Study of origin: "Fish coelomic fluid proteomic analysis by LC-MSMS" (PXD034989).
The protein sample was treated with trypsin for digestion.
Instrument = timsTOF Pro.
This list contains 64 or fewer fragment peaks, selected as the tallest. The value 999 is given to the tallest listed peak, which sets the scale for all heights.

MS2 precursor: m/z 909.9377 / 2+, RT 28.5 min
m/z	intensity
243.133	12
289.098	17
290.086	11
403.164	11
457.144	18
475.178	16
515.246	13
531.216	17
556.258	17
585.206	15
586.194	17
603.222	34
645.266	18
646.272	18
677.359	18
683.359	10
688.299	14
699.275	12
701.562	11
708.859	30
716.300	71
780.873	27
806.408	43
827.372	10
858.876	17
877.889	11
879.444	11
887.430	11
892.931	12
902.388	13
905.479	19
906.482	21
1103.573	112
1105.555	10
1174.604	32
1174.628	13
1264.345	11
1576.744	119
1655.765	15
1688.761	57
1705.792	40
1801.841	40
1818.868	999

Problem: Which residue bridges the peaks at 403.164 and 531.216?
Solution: The spacing comes out at 128.052. That corresponds to glutamine (Q), residue mass 128.059.

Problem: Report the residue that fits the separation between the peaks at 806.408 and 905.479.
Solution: The gap amounts to 99.071; the matching residue is valine (V) at residue mass 99.068.

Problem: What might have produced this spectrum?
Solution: IEC(+57.02)QNAPTVEEC(+57.02)IKK
Certainty: 99%
Competing matches: n/a

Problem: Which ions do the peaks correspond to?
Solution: b2 243.133, b3 403.164, b4 531.216, PTVEE internal 556.258, b5 645.266, y5 677.359, b6-NH3 699.275, y12++ 708.859, b6 716.300, y6 806.408, y7 905.479, y7 M+1 906.482, y9 1103.573, y10 1174.604, y13 1576.744, b14-NH3 1655.765, y14-NH3 1688.761, y14 1705.792, precursor 1818.868

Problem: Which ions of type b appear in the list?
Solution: b2, b3, b4, b5 and b6.

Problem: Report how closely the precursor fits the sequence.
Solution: The calculated value is m/z 909.9399, and the resulting error is -2.4 ppm.

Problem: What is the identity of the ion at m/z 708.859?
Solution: The ion at m/z 708.859 is y12++, corresponding to the last 12 residues (QNAPTVEECIKK), charge 2+.

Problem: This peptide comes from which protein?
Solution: Serotransferrin (LOC115169858, A0A674DA93, Salmo trutta), residues 384 to 398; it is shared, with other genes numbering 2.